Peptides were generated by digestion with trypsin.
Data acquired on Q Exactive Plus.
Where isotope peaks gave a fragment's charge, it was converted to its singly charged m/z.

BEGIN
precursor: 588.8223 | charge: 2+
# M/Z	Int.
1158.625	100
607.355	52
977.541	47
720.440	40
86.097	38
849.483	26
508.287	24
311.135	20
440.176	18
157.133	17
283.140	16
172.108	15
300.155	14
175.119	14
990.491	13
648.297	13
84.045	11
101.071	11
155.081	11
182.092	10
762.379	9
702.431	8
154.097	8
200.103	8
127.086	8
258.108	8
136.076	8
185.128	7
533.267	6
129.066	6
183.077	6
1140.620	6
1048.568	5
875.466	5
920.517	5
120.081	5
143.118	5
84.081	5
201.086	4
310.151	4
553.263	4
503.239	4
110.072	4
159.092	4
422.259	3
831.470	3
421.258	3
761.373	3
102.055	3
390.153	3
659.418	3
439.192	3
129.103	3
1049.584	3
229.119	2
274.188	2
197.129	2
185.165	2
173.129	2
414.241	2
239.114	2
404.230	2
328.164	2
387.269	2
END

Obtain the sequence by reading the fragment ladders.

The precursor ion at m/z 588.8223 carries charge 2+, so its neutral mass is 1175.630 Da.

The y series goes from the C-terminus, and its starting value is water plus a proton (19.018):
y1 175.119: +156.101 = R
y2 274.188: +99.069 = V
y3 421.258: +147.070 = F
y4 508.287: +87.029 = S
y5 607.355: +99.068 = V
y6 720.440: +113.085 = L/I
y7 849.483: +129.043 = E
y8 920.517: +71.034 = A
y9 977.541: +57.024 = G
y10 1048.568: +71.027 = A
Step from the last y ion to MH+: 128.07 = Q

The b series is read from the N-terminus and starts from a proton (1.007):
b2 200.103: +199.096 = a mass that would fit A + Q
b ion 328.164: +128.061 = a mass that would fit Q, or A + G

The assignment is QAGAEIVSFVR, and calculation gives its mass as 1175.630 Da. The steps do not tell L from I, so the letters chosen there are not shown by the ladders.

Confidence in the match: secure
Peak assignments: y1 (175.119), y2 (274.188), y3 (421.258), y4 (508.287), y5 (607.355), y6 (720.440), y7 (849.483), y8 (920.517), y9 (977.541), y10 (1048.568), b2 (200.103), b4 (328.164), y3-NH3 (404.230), y6-H2O (702.431), y7-H2O (831.470), b2-H2O (182.092), b2-NH3 (183.077), b3-H2O (239.114), b4-H2O (310.151), b4-NH3 (311.135), b5-H2O (439.192), b5-NH3 (440.176), b6-NH3 (553.263), a1 (101.071), a2 (172.108), internal AG (129.066), internal AE (201.086), internal GAE (258.108), immonium E-H2O (84.045), immonium L/I (86.097), immonium E (102.055), immonium F (120.081)